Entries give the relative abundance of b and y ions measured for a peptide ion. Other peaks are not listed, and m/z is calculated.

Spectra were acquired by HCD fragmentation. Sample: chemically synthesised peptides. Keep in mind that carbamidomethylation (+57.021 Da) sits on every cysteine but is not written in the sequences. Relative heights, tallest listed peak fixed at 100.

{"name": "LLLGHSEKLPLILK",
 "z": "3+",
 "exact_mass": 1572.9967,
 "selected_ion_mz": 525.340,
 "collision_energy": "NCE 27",
 "peaks": {"147.113": [3, "y1"], "227.175": [16, "b2"], "260.197": [4, "y2"], "292.213": [3, "y5^2"], "340.259": [1, "b3"], "348.755": [1, "y6^2"], "373.281": [1, "y3"], "375.711": [1, "b7^2"], "397.281": [1, "b4"], "412.802": [1, "y7^2"], "439.758": [1, "b8^2"], "486.365": [1, "y4"], "496.300": [3, "b9^2"], "520.839": [1, "y9^2"], "534.340": [1, "b5"], "544.827": [3, "b10^2"], "583.418": [8, "y5"], "589.369": [6, "y10^2"], "601.369": [5, "b11^2"], "617.880": [18, "y11^2"], "657.911": [3, "b12^2"], "674.422": [100, "y12^2"], "696.502": [2, "y6"], "714.453": [1, "b13^2"], "730.964": [28, "y13^2"], "750.414": [1, "b7"], "824.597": [1, "y7"], "878.509": [2, "b8"], "953.639": [1, "y8"], "991.594": [1, "b9"], "1040.671": [2, "y9"], "1088.646": [2, "b10"], "1201.730": [1, "b11"]}}

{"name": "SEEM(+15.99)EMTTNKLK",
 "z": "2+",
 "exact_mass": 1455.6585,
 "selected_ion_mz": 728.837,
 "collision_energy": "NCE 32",
 "peaks": {"147.113": [44, "y1"], "217.082": [100, "b2"], "260.197": [40, "y2"], "346.124": [68, "b3"], "388.292": [19, "y3"], "493.160": [17, "b4"], "502.335": [22, "y4"], "556.278": [41, "y9^2"], "603.382": [39, "y5"], "620.799": [54, "y10^2"], "622.202": [15, "b5"], "685.321": [7, "y11^2"], "704.430": [90, "y6"], "753.243": [7, "b6"], "835.471": [75, "y7"], "964.513": [64, "y8"], "1111.549": [38, "y9"], "1240.591": [23, "y10"], "1310.560": [7, "b11"]}}

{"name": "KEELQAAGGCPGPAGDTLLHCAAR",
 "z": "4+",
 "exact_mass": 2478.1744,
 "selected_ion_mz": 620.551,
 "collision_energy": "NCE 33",
 "peaks": {"175.119": [18, "y1"], "246.156": [4, "y2"], "258.145": [6, "b2"], "314.669": [6, "b5^2"], "317.193": [6, "y3"], "350.187": [4, "b6^2"], "385.706": [4, "b7^2"], "387.187": [4, "b3"], "427.884": [21, "y12^3"], "471.253": [9, "y8^2"], "477.224": [18, "y4"], "479.242": [31, "y14^3"], "500.271": [6, "b4"], "557.277": [16, "y10^2"], "592.796": [14, "y11^2"], "614.283": [22, "y5"], "628.330": [20, "b5"], "641.322": [53, "y12^2"], "669.833": [36, "y13^2"], "699.367": [19, "b6"], "718.359": [100, "y14^2"], "727.367": [17, "y6"], "770.404": [15, "b7"], "827.426": [8, "b8"], "840.451": [9, "y7"], "884.447": [15, "b9"], "926.433": [9, "y19^2"], "941.499": [10, "y8"], "1044.478": [14, "b10"], "1113.547": [13, "y10"], "1184.584": [4, "y11"]}}

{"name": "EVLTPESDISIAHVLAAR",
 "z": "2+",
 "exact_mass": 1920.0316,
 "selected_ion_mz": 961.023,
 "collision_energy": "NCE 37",
 "peaks": {"175.119": [13, "y1"], "229.118": [58, "b2"], "317.193": [12, "y3"], "342.202": [12, "b3"], "430.277": [15, "y4"], "666.405": [20, "y6"], "737.442": [31, "y7"], "739.902": [11, "y14^2"], "850.526": [14, "y8"], "937.558": [47, "y9"], "1050.642": [36, "y10"], "1165.669": [13, "y11"], "1252.701": [30, "y12"], "1381.743": [13, "y13"], "1478.796": [100, "y14"], "1579.844": [14, "y15"]}}

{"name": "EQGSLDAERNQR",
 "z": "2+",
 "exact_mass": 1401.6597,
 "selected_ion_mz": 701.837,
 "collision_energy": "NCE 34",
 "peaks": {"175.119": [23, "y1"], "258.108": [9, "b2"], "303.178": [5, "y2"], "315.130": [4, "b3"], "387.204": [100, "y6^2"], "402.162": [2, "b4"], "417.220": [11, "y3"], "444.718": [8, "y7^2"], "501.260": [4, "y8^2"], "544.776": [4, "y9^2"], "573.286": [15, "y10^2"], "630.273": [4, "b6"], "637.316": [40, "y11^2"], "773.401": [13, "y6"], "888.428": [3, "y7"], "986.454": [3, "b9"], "1001.512": [1, "y8"], "1100.497": [3, "b10"], "1145.566": [4, "y10"], "1228.555": [7, "b11"]}}

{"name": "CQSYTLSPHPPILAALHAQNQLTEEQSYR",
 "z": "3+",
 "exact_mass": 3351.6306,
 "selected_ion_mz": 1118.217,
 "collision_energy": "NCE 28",
 "peaks": {"175.119": [22, "y1"], "289.096": [38, "b2"], "376.129": [25, "b3"], "425.214": [12, "y3"], "553.273": [9, "y4"], "802.377": [39, "y13^2"], "811.358": [14, "y6"], "840.356": [17, "b7"], "894.437": [10, "y15^2"], "912.406": [26, "y7"], "943.983": [13, "b17^2"], "1025.490": [20, "y8"], "1043.531": [26, "b19^2"], "1074.467": [32, "b9"], "1100.552": [19, "b20^2"], "1140.093": [100, "y20^2"], "1208.622": [18, "y21^2"], "1257.148": [66, "y22^2"], "1267.591": [20, "y10"], "1268.573": [20, "b11"], "1300.664": [31, "y23^2"], "1357.206": [13, "y24^2"], "1395.650": [35, "y11"], "1466.687": [39, "y12"], "1603.746": [14, "y13"]}}

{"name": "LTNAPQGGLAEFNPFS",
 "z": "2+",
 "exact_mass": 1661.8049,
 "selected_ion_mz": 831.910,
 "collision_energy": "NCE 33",
 "peaks": {"215.139": [5, "b2"], "253.118": [40, "y2"], "329.182": [17, "b3"], "350.171": [100, "y3"], "400.219": [21, "b4"], "464.214": [11, "y4"], "611.282": [2, "y5"], "625.330": [12, "b6"], "682.352": [6, "b7"], "739.373": [6, "b8"], "852.457": [9, "b9"], "923.495": [8, "b10"], "1052.537": [18, "b11"], "1199.605": [7, "b12"], "1263.600": [4, "y12"], "1313.648": [8, "b13"]}}

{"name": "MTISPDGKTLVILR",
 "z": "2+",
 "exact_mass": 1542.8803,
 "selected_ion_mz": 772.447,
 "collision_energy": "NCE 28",
 "peaks": {"175.119": [10, "y1"], "233.095": [24, "b2"], "288.203": [4, "y2"], "346.180": [11, "b3"], "401.287": [8, "y3"], "433.212": [24, "b4"], "450.305": [5, "y8^2"], "500.355": [6, "y4"], "507.819": [4, "y9^2"], "530.264": [1, "b5"], "556.345": [63, "y10^2"], "599.861": [80, "y11^2"], "613.440": [4, "y5"], "645.291": [2, "b6"], "656.403": [39, "y12^2"], "706.927": [22, "y13^2"], "714.487": [17, "y6"], "830.408": [2, "b8"], "842.582": [3, "y7"], "899.604": [19, "y8"], "1014.631": [7, "y9"], "1044.539": [1, "b10"], "1111.683": [100, "y10"], "1143.608": [3, "b11"], "1198.715": [37, "y11"], "1256.692": [3, "b12"], "1311.799": [10, "y12"], "1412.847": [2, "y13"]}}

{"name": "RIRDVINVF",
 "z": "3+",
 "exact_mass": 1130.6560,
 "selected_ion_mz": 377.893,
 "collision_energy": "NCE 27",
 "peaks": {"166.086": [45, "y1"], "265.155": [2, "y2"], "271.164": [16, "b4^2"], "320.698": [8, "b5^2"], "377.240": [10, "b6^2"], "434.262": [100, "b7^2"], "483.796": [11, "b8^2"], "541.320": [2, "b4"], "591.350": [22, "y5"], "867.516": [7, "b7"]}}

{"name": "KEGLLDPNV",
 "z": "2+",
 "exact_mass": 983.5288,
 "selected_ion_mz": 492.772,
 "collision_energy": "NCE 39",
 "peaks": {"118.086": [20, "y1"], "232.129": [13, "y2"], "258.145": [13, "b2"], "315.166": [5, "b3"], "328.684": [1, "b6^2"], "329.182": [20, "y3"], "428.250": [22, "b4"], "444.209": [2, "y4"], "541.334": [31, "b5"], "656.361": [100, "b6"], "753.414": [4, "b7"], "867.457": [8, "b8"]}}